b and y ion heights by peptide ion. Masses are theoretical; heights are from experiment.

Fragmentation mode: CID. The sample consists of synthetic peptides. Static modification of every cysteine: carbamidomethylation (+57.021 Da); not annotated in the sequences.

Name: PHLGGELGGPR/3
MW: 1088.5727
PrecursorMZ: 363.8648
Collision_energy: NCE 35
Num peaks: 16
136.589 1 y2++
193.611 5 y4++
235.119 2 b2
250.153 27 y5++
272.172 6 y2
296.148 11 b6++
329.193 21 y3
348.203 1 b3
352.690 100 b7++
381.201 23 b8++
386.215 88 y4
409.711 4 b9++
428.238 2 y9++
499.299 6 y5
591.289 29 b6
704.373 3 b7

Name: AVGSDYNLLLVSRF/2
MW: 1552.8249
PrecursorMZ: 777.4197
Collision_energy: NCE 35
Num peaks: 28
228.134 1 b3
315.166 3 b4
322.187 17 y2
409.219 90 y3
424.274 10 y7++
430.193 9 b5
508.288 96 y4
562.827 2 y9++
593.257 9 b6
620.340 3 y10++
621.372 82 y5
663.856 10 y11++
692.367 25 y12++
694.880 100 b13++
707.299 7 b7
734.456 59 y6
741.901 12 y13++
820.384 20 b8
847.540 18 y7
933.468 30 b9
961.583 25 y8
1046.552 55 b10
1124.646 21 y9
1145.620 73 b11
1232.652 11 b12
1239.673 12 y10
1326.705 4 y11
1383.727 21 y12

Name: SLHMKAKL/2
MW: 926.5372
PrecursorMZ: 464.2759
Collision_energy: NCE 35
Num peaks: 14
201.123 2 b2
260.197 6 y2
299.163 36 b5++
331.234 5 y3
338.182 11 b3
364.218 100 y6++
398.729 56 b7++
420.760 4 y7++
469.223 2 b4
590.369 20 y5
597.318 4 b5
668.355 4 b6
727.428 11 y6
796.450 1 b7

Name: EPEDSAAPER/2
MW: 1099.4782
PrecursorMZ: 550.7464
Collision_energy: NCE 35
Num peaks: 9
175.119 1 y1
401.214 100 y3
437.699 2 y8++
472.251 34 y4
543.289 16 y5
630.321 7 y6
700.278 1 b7
745.348 5 y7
874.390 1 y8

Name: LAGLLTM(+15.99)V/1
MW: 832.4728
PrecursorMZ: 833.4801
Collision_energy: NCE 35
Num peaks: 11
242.150 3 b3
265.122 16 y2
355.234 20 b4
366.169 71 y3
468.318 34 b5
479.253 43 y4
569.366 38 b6
592.337 11 y5
649.359 48 y6
716.401 100 b7
720.396 6 y7

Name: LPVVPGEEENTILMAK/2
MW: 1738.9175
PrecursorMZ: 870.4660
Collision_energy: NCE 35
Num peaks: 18
310.213 5 b3
349.190 1 y3
409.281 16 b4
462.274 2 y4
666.329 28 y12++
692.398 1 b7
715.863 12 y13++
790.449 1 y7
813.924 8 y15++
821.440 2 b8
919.492 2 y8
1048.534 4 y9
1177.577 1 y10
1234.598 4 y11
1278.658 1 b12
1331.651 100 y12
1430.720 6 y13
1529.788 2 y14

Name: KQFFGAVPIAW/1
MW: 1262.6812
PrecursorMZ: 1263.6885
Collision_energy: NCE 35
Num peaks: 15
404.229 2 b3
486.271 7 y4
551.298 2 b4
585.340 2 y5
608.319 2 b5
656.377 1 y6
679.356 6 b6
713.398 1 y7
778.425 100 b7
860.466 2 y8
875.477 2 b8
988.561 25 b9
1007.535 1 y9
1059.599 51 b10
1135.594 1 y10

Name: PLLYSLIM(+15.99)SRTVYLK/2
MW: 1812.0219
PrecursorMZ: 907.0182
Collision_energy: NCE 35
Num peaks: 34
260.197 5 y2
324.228 25 b3
423.260 55 y3
487.292 25 b4
507.276 10 y8++
522.329 15 y4
563.818 10 y9++
574.324 20 b5
595.834 25 b10++
623.376 25 y5
646.358 50 b11++
663.876 10 y11++
687.408 50 b6
695.892 45 b12++
745.408 60 y12++
777.423 75 b13++
779.477 25 y6
800.492 25 b7
801.950 55 y13++
833.965 25 b14++
858.492 25 y14++
866.509 100 y7
947.527 10 b8
1013.545 55 y8
1126.629 60 y9
1190.660 20 b10
1239.713 20 y10
1291.708 10 b11
1326.745 70 y11
1390.776 80 b12
1489.808 45 y12
1553.840 45 b13
1602.892 20 y13
1666.924 25 b14

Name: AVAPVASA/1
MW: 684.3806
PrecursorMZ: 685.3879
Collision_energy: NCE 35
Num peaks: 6
339.203 4 b4
438.271 13 b5
444.245 100 y5
509.308 42 b6
515.282 30 y6
596.340 35 b7

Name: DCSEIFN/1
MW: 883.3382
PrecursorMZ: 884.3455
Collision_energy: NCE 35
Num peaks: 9
276.065 2 b2
363.097 1 b3
393.213 3 y3
492.139 20 b4
522.256 2 y4
605.224 65 b5
609.288 6 y5
752.292 100 b6
769.319 2 y6

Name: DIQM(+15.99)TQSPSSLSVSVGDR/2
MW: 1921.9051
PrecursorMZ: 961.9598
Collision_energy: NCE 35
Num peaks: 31
347.167 22 y3
357.177 2 b3
446.236 8 y4
504.212 9 b4
533.268 73 y5
605.260 12 b5
632.336 17 y6
710.357 3 y14++
719.368 62 y7
733.319 14 b6
783.875 11 y15++
820.351 40 b7
832.452 12 y8
847.904 30 y16++
904.446 4 y17++
917.403 10 b8
919.484 15 y9
1004.435 4 b9
1006.516 5 y10
1091.467 5 b10
1103.569 100 y11
1190.601 73 y12
1204.551 27 b11
1291.583 9 b12
1318.660 13 y13
1390.652 34 b13
1419.707 13 y14
1477.684 5 b14
1566.743 5 y15
1576.752 13 b15
1748.801 2 b17